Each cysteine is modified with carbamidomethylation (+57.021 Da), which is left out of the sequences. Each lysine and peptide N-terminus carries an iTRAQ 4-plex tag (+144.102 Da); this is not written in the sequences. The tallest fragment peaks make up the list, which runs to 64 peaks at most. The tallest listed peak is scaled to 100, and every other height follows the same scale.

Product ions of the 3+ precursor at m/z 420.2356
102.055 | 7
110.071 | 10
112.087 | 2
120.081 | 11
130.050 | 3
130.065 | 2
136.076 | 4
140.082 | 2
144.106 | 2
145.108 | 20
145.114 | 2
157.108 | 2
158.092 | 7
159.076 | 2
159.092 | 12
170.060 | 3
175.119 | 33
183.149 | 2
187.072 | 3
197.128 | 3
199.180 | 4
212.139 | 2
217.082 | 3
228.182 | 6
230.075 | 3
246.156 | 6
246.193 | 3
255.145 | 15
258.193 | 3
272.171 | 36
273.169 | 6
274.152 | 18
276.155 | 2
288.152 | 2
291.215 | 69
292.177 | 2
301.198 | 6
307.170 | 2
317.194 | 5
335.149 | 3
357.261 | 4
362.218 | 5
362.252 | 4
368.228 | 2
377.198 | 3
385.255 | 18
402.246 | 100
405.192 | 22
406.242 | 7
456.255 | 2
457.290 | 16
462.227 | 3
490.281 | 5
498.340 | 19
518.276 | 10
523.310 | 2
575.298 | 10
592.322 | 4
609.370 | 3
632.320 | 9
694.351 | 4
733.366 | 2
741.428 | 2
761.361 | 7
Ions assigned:
175.119	y1
272.171	y2
385.255	y3
498.340	y4
741.428	y7
274.152	b1
405.192	b2
518.276	b3
575.298	b4
632.320	b5
761.361	b6
157.108	y1-H2O
158.092	y1-NH3
255.145	y2-NH3
368.228	y3-NH3
609.370	y5-H2O
246.156	a1
377.198	a2
490.281	a3
733.366	a6
102.055	immonium E
112.087	immonium R-NH3
145.108	cleaved tag
Possible peptides: {"EMLGGEIIPR": 0.99}
Modifications: only the fixed ones
Elemental formula: C52[13C]3H95N14[15N]O16S
Monoisotopic mass: 1257.6873 Da
Backbone bonds with an ion: 9 of 9
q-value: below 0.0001
Taxon: Mus musculus
Precursor neutral mass: 1257.685 Da
Residues the ladder does not order: none

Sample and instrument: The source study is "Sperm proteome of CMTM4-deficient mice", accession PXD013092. This one is from Mus musculus. Sample details: material: sperm; itraq mix: Cmtm4 knockout and wild type. Proteins were subjected to digestion with trypsin. MS/MS acquired on Q Exactive.